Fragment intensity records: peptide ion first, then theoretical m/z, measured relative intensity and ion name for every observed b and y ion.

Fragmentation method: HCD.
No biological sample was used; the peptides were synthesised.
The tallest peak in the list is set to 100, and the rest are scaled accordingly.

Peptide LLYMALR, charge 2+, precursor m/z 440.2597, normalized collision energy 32
175.119(14) [y(1)]
227.175(15) [b(2)]
359.240(11) [y(3)]
490.281(27) [y(4)]
653.344(100) [y(5)]
766.428(16) [y(6)]

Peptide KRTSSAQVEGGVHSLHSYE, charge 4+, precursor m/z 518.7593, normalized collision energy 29
148.060(72) [y(1)]
311.124(44) [y(2)]
316.180(40) [b(6)²⁺]
380.209(60) [b(7)²⁺]
398.156(12) [y(3)]
429.743(32) [b(8)²⁺]
438.542(12) [y(12)³⁺]
446.569(16) [b(13)³⁺]
473.283(4) [b(4)]
494.265(20) [b(9)²⁺]
513.274(24) [b(15)³⁺]
522.775(8) [b(10)²⁺]
535.215(8) [y(4)]
543.254(60) [y(10)²⁺]
551.286(16) [b(11)²⁺]
558.961(52) [b(16)³⁺]
560.315(8) [b(5)]
587.971(72) [b(17)³⁺]
600.820(16) [b(12)²⁺]
607.775(100) [y(11)²⁺]
631.352(32) [b(6)]
642.326(16) [b(18)³⁺]
657.310(88) [y(12)²⁺]
721.339(20) [y(13)²⁺]
735.331(20) [y(6)]
759.411(32) [b(7)]
769.408(12) [b(15)²⁺]
872.390(16) [y(7)]
1085.501(8) [y(10)]

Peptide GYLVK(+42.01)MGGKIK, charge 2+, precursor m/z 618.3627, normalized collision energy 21
147.113(38) [y(1)]
221.092(27) [b(2)]
260.197(18) [y(2)]
334.176(65) [b(3)]
402.244(5) [y(7)²⁺]
433.245(27) [b(4)]
445.313(8) [y(4)]
451.778(41) [y(8)²⁺]
488.768(4) [b(9)²⁺]
502.335(41) [y(5)]
508.320(100) [y(9)²⁺]
589.852(5) [y(10)²⁺]
603.350(34) [b(5)]
633.375(69) [y(6)]
734.391(17) [b(6)]
791.412(4) [b(7)]
803.481(99) [y(7)]
902.549(64) [y(8)]
976.528(15) [b(9)]
1015.633(21) [y(9)]
1089.613(44) [b(10)]

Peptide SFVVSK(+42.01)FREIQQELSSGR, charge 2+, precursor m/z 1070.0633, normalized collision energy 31
175.119(85) [y(1)]
232.140(10) [y(2)]
235.108(100) [b(2)]
319.172(8) [y(3)]
334.176(86) [b(3)]
406.204(24) [y(4)]
433.245(28) [b(4)]
519.289(79) [y(5)]
648.331(25) [y(6)]
725.376(14) [y(12)²⁺]
776.390(14) [y(7)]
903.479(9) [y(15)²⁺]
904.448(42) [y(8)]
993.552(13) [b(8)]
1017.532(44) [y(9)]
1122.594(23) [b(9)]
1146.575(43) [y(10)]
1235.678(14) [b(10)]
1363.737(14) [b(11)]
1620.838(37) [b(13)]

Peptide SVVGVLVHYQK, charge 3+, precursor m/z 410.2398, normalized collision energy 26
147.113(17) [y(1)]
187.108(88) [b(2)]
275.171(9) [y(2)]
286.176(4) [b(3)]
288.150(7) [y(4)²⁺]
337.685(7) [y(5)²⁺]
394.227(38) [y(6)²⁺]
438.235(32) [y(3)]
443.761(31) [y(7)²⁺]
472.272(96) [y(8)²⁺]
521.806(100) [y(9)²⁺]
575.294(68) [y(4)]
674.362(70) [y(5)]
787.446(79) [y(6)]
886.515(13) [y(7)]
943.536(41) [y(8)]

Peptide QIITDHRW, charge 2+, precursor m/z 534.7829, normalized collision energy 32
205.097(7) [y(1)]
242.150(13) [b(2)]
307.146(3) [y(4)²⁺]
355.234(3) [b(3)]
357.670(16) [y(5)²⁺]
361.198(8) [y(2)]
414.212(10) [y(6)²⁺]
432.738(8) [b(7)²⁺]
470.754(2) [y(7)²⁺]
498.257(100) [y(3)]
613.284(18) [y(4)]
714.332(54) [y(5)]
827.416(72) [y(6)]
940.500(4) [y(7)]